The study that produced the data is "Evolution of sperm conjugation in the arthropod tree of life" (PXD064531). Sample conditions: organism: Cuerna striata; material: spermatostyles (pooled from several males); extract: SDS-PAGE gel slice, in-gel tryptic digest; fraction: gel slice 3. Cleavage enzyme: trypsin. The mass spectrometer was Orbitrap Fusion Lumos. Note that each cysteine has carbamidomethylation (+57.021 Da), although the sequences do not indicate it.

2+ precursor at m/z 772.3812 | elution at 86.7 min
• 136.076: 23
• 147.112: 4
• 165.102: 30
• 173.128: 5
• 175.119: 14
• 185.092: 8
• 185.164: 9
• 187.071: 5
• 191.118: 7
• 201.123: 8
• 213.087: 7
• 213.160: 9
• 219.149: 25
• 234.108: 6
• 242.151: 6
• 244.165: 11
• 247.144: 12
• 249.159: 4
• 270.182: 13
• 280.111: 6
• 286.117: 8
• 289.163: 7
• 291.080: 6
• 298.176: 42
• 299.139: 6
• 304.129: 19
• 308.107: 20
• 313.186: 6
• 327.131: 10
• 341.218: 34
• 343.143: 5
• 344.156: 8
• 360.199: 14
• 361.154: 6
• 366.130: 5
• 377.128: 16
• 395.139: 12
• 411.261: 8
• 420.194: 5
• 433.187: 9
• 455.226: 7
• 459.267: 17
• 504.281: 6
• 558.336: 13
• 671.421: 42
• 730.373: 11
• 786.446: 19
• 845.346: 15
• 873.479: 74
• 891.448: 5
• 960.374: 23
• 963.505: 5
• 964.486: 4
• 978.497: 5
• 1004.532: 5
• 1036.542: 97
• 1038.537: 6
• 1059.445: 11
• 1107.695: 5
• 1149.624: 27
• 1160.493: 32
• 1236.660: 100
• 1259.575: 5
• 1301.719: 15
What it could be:
* FCSLYSDLVVAGGR (confidence 99%)
Modified residues: only the fixed ones | Molecular formula: C68H106N18O21S | Calculated mass: 1542.7501 Da | Error: -1.4 ppm | Backbone bonds with an ion: 11 of 13 | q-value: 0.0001 | Observed mass: 1542.748 Da | Order not shown by the fragments: F1-C2
Fragment matches: 136.08 -> imm. Y; 173.13 -> SL-CO internal; 175.12 -> y1; 185.16 -> LV-CO internal; 201.12 -> SL internal; 213.16 -> LV internal; 270.18 -> VVA internal; 280.11 -> a2; 289.16 -> y3; 308.11 -> b2; 343.14 -> CSL-H2O internal; 360.20 -> y4; 361.15 -> CSL internal; 366.13 -> YSD internal; 377.13 -> b3-H2O; 395.14 -> b3; 459.27 -> y5; 558.34 -> y6; 671.42 -> y7; 786.45 -> y8; 873.48 -> y9; 1036.54 -> y10; 1149.62 -> y11; 1236.66 -> y12
Further peaks fit a co-eluting peptide: FVTPDPDNKPLITFPEYPPK, charge 3, m/z 772.40; its peaks: 147.11 -> y1; 244.17 -> y2; 247.14 -> b2; 341.22 -> y3; 504.28 -> y4; 730.37 -> y6; 978.50 -> y8; 1301.72 -> y11